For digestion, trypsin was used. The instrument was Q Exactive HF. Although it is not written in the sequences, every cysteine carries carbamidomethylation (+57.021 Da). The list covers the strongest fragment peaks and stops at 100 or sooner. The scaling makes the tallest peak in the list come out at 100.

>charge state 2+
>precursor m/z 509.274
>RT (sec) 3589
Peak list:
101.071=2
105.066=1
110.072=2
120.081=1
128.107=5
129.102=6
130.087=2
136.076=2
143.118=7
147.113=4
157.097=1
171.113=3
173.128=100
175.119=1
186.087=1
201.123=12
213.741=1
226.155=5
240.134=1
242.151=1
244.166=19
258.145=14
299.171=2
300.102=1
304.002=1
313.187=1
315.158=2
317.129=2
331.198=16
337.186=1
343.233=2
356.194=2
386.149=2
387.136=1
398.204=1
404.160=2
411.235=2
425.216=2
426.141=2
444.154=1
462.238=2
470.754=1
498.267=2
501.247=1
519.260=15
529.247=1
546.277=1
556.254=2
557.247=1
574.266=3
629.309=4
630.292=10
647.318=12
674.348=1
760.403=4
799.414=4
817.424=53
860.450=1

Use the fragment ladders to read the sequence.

A neutral mass of 1016.533 Da follows from the precursor at m/z 509.274 with charge 2+.

y-ion ladder, read starting at the C-terminus, from H2O plus a proton (19.018):
y1 147.113: +128.095 = K
y2 244.166: +97.053 = P
y3 331.198: +87.032 = S
y4 462.238: +131.040 = M
y5 519.260: +57.022 = G
y6 647.318: +128.058 = Q
y7 760.403: +113.085 = L/I
y8 817.424: +57.021 = G
Subtract the last y ion from the whole peptide (MH+): 200.12 = maybe L/I + S, or T + V; order not shown

b ions: N-terminus first, starting mass one proton (1.007):
b2 201.123: +200.116 = maybe L/I + S, or T + V; order not shown
b3 258.145: +57.022 = G

Combined: [200.116]GLQGMSPK. These steps give only the mass of each gap. I and L are not distinguished.

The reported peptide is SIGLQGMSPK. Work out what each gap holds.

The gap of 200.116 is SI, calculated 200.116.
Peptide mass: 1016.532 Da (calculated).

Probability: 99%
Marked peaks: {"Imm-Q": 101.07, "y1-H2O": 129.10, "y1-NH3": 130.09, "IG-CO internal": 143.12, "y1": 147.11, "IG internal": 171.11, "a2": 173.13, "QG internal": 186.09, "b2": 201.12, "y2-H2O": 226.16, "b3-H2O": 240.13, "LQ internal": 242.15, "y2": 244.17, "b3": 258.15, "GLQ internal": 299.17, "y3-H2O": 313.19, "y6-H2O^2": 315.16, "QGM internal": 317.13, "y3": 331.20, "GLQG internal": 356.19, "QGMS internal": 404.16, "y4": 462.24, "y5-H2O": 501.25, "y5": 519.26, "y6-H2O": 629.31, "y6-NH3": 630.29, "y6": 647.32, "y7": 760.40, "y8-H2O": 799.41, "y8": 817.42}